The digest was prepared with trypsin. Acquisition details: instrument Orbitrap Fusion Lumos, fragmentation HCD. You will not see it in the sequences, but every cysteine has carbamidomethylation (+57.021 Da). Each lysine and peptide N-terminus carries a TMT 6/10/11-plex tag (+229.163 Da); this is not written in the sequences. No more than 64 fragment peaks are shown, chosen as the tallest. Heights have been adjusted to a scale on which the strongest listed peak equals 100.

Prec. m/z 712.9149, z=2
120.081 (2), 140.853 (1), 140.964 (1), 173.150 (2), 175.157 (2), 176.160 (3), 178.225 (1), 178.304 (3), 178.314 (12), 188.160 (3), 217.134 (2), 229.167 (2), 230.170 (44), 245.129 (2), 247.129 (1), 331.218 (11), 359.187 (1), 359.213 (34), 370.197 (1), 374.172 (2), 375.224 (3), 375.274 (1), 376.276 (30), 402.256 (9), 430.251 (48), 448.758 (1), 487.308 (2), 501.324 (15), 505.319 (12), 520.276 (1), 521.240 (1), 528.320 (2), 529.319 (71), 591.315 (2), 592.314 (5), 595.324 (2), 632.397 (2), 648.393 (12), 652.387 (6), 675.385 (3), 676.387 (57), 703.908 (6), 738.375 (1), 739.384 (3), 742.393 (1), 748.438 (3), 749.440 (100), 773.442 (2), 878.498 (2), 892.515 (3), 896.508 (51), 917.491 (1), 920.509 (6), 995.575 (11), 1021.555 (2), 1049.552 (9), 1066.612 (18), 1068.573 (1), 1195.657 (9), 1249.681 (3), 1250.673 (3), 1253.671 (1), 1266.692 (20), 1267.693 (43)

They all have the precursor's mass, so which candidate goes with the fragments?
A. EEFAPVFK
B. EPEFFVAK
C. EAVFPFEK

Answer: C
Matched b and y ions stand at 4 for A, 4 for B and 16 for C.

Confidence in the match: 99%
Fragment annotation:
| m/z | ion |
|---|---|
| 749.440 | y4 |
| 529.319 | b3 |
| 676.387 | b4 |
| 896.508 | y5 |
| 430.251 | b2 |
| 230.170 | tag ion |
| 359.213 | b1 |
| 376.276 | y1 |
| 1066.612 | y7 |
| 501.324 | a3 |
| 505.319 | y2 |
| 648.393 | a4 |
| 995.575 | y6 |
| 331.218 | a1 |
| 1049.552 | b7 |
| 402.256 | a2 |
| 652.387 | y3 |
| 920.509 | b6 |
| 703.908 | parent-H2O^2 |
| 375.224 | y4^2 |
| 892.515 | a6 |
| 773.442 | b5 |
| 245.129 | int. FP |
| 217.134 | int. FP-CO |
| 1021.555 | a7 |
| 120.081 | F immonium |
| 374.172 | int. PFE |
| 878.498 | y5-H2O |
| 487.308 | y2-H2O |
| 448.758 | y5^2 |
| 521.240 | int. FPFE |